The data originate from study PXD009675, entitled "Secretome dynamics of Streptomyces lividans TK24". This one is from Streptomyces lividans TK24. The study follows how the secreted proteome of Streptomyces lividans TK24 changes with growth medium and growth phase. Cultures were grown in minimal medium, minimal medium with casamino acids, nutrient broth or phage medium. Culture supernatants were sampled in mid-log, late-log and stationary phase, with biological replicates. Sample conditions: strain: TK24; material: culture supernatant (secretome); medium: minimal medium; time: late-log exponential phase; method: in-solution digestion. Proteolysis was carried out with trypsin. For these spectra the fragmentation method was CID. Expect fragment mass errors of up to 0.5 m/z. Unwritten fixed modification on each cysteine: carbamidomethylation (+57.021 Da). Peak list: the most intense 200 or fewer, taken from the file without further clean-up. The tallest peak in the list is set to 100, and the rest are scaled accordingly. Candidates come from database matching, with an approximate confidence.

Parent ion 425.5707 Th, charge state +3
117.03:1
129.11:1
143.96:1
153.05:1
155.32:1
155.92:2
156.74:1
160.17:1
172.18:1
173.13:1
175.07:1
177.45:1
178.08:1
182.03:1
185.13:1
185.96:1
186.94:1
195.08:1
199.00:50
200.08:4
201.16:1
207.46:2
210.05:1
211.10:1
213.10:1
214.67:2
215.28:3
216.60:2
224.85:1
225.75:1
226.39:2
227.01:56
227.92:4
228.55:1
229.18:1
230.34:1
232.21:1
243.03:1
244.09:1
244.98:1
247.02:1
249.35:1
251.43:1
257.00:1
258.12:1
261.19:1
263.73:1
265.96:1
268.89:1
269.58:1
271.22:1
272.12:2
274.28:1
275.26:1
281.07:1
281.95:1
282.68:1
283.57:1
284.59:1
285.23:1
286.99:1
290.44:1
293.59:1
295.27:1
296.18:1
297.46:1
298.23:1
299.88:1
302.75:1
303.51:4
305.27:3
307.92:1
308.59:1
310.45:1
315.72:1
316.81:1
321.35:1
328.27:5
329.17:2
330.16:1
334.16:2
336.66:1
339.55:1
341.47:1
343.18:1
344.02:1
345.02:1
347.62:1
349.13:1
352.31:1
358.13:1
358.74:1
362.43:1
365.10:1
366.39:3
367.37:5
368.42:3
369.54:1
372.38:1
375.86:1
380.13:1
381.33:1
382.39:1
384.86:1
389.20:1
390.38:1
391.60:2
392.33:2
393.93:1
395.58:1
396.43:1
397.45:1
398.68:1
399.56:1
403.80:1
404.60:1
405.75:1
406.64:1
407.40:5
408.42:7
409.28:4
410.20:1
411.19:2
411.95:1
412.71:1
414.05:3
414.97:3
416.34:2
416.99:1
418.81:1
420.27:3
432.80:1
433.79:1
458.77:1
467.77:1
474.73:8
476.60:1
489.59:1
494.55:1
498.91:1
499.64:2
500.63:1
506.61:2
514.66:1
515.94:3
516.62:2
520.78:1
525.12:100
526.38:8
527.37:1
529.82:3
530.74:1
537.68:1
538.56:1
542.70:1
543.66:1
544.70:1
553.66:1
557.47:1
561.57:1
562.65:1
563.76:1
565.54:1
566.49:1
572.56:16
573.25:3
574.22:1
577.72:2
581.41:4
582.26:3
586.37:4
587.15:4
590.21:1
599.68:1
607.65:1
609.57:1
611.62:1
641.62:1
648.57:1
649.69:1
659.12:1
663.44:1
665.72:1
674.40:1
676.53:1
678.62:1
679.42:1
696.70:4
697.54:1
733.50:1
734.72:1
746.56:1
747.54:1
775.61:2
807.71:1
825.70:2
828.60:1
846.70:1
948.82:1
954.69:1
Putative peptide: LLTTLGDEEKR
Estimated confidence: 99%
Other contenders: none found
Chemical formula: C54H95N15O20 | Bond coverage: 3 of 10 | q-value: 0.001
Peaks accounted for:
367.37  y(6)++
474.73  y(8)++
525.12  y(9)++
227.01  b(2)
328.27  b(3)
572.56  y(10)-H2O++
199.00  a(2)